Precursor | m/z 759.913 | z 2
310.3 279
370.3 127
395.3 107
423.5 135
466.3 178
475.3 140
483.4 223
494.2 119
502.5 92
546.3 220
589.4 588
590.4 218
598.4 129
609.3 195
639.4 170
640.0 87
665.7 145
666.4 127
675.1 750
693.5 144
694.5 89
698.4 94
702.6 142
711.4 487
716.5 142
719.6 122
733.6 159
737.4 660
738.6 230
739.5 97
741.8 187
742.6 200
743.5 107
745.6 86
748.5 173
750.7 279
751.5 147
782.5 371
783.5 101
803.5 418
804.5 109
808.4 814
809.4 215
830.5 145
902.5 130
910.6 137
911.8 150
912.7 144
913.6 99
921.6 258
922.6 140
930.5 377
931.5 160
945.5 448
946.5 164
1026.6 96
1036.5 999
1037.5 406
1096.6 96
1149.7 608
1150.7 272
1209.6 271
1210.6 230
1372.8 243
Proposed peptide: GIAQIDLAQDAIYK, probability 0.99
Theoretical neutral mass: 1517.8090 Da | Share of listed intensity explained: 58% | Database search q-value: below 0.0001 | Precursor neutral mass: 1517.811 Da
Interpreted peaks: 1036.5 = y9, 808.4 = y7, 675.1 = y12²⁺, 737.4 = y6, 1149.7 = y10, 711.4 = b7, 1037.5 = y9+i, 782.5 = b8, 310.3 = y2, 1150.7 = y10+i, 1209.6 = b12, 921.6 = y8, 1372.8 = b13, 1210.6 = b12+i, 483.4 = b5, 809.4 = y7+i, 609.3 = y5, 466.3 = b5-NH3, 639.4 = y11²⁺, 693.5 = b7-H2O, 922.6 = y8+i, 910.6 = b9, 423.5 = y3, 598.4 = b6, 370.3 = b4, 494.2 = y4, 783.5 = b8+i, 1096.6 = b11

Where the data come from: Organisms in this study: Bathymodiolus thermophilus and Bathymodiolus azoricus. The sample: material: gill tissue. Protease for the digest: trypsin. Fragment m/z values are accurate only to about 0.5.